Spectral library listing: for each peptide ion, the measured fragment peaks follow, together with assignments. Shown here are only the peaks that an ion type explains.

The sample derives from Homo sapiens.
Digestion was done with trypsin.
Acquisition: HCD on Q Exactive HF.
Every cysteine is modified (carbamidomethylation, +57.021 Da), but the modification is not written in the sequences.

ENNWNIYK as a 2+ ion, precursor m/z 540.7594
102.056; 277 a1
129.102; 1000 y1-H2O
130.087; 806 y1-NH3
136.076; 911 immonium Y
147.113; 902 y1
159.092; 325 immonium W
226.082; 138 b2-H2O
244.093; 109 b2
310.176; 906 y2
340.126; 96 b3-H2O
423.261; 100 y3
537.302; 159 y4
820.401; 323 y6-NH3
837.421; 125 y6
P(correct): 99%

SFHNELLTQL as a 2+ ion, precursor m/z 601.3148
101.072; 463 immonium Q
102.056; 63 immonium E
110.072; 847 immonium H
120.081; 357 immonium F
132.102; 372 y1
187.145; 150 int(LT-CO)
197.129; 425 int(LT-H2O)
207.113; 114 a2
212.104; 147 int(TQ-H2O)
215.140; 144 int(LT)
230.113; 644 int(TQ)
242.150; 910 y2-H2O
243.134; 1000 y2-NH3
244.094; 104 int(NE)
252.109; 69 int(HN)
260.161; 149 y2
285.134; 87 int(FH)
344.182; 117 y3-NH3
354.157; 98 b3-H2O
357.178; 131 int(NEL)
372.167; 354 b3
381.151; 101 int(HNE)
486.208; 150 b4
494.237; 98 int(HNEL)
597.243; 82 b5-H2O
615.253; 877 b5
700.345; 157 a6
710.324; 169 b6-H2O
728.336; 738 b6
813.421; 108 a7
841.419; 333 b7
924.458; 115 b8-H2O
P(correct): 99%